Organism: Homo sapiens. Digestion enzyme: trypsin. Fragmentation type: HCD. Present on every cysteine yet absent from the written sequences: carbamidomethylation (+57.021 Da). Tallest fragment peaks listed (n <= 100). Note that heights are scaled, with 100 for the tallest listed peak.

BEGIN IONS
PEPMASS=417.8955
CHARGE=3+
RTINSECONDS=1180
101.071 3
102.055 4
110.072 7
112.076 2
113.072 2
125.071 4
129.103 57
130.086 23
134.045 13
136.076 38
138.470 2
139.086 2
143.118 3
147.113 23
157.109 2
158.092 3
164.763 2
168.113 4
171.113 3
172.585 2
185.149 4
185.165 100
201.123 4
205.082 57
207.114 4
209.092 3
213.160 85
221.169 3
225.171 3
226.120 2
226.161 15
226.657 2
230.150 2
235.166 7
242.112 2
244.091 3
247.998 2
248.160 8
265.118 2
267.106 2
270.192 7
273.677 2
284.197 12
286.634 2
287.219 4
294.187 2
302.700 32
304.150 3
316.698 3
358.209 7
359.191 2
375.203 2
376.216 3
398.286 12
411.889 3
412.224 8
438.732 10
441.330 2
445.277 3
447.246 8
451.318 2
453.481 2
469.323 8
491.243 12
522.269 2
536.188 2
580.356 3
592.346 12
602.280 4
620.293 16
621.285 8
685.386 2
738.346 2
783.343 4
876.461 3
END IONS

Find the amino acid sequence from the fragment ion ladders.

Charge 3+ and m/z 417.8955 put the neutral mass of the precursor at 1250.665 Da.

y ladder (C-terminus first), start = water + proton (19.018):
y1 147.113: +128.095 = K
y2 248.160: +101.047 = T
y3 376.216: +128.056 = Q
y4 491.243: +115.027 = D
y5 620.293: +129.050 = E
y6 783.343: +163.050 = Y
The gap from the last y ion to the whole peptide (MH+) is 468.33, which corresponds to an open gap

b series, read from the N-terminus, starting from a proton (1.007):
b2 270.192: +269.185 = perhaps L/I + R (order unknown)
b3 398.286: +128.094 = K
b4 469.323: +71.037 = A
b? 876.461: +407.138 = an open gap
From the last b ion to the whole peptide (MH+, less water): 357.20 = an open gap

Reading, N- to C-terminus: [269.185]KAYEDQTK (unresolved stretches are given as masses).

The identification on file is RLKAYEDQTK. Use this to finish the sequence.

The gap of 269.185 is RL, calculated 269.185.
Whole peptide: calculated 1250.662 Da, measured 1250.665.

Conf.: high, 99%
Peak assignments: 129.103 y1-H2O, 136.076 Y immonium, 147.113 y1, 130.086 y1-NH3, 620.293 y5, 226.161 b4-H2O^2, 491.243 y4, 398.286 b3, 438.732 b7^2, 469.323 b4, 248.160 y2, 412.224 precursor-NH3^3, 235.166 b4^2, 358.209 y3-H2O, 270.192 b2, 602.280 y5-H2O, 102.055 E immonium, 783.343 y6, 411.889 precursor-H2O^3, 101.071 Q immonium, 316.698 b5^2, 376.216 y3, 876.461 b7, 441.330 a4, 451.318 b4-H2O, 230.150 y2-H2O, 359.191 y3-NH3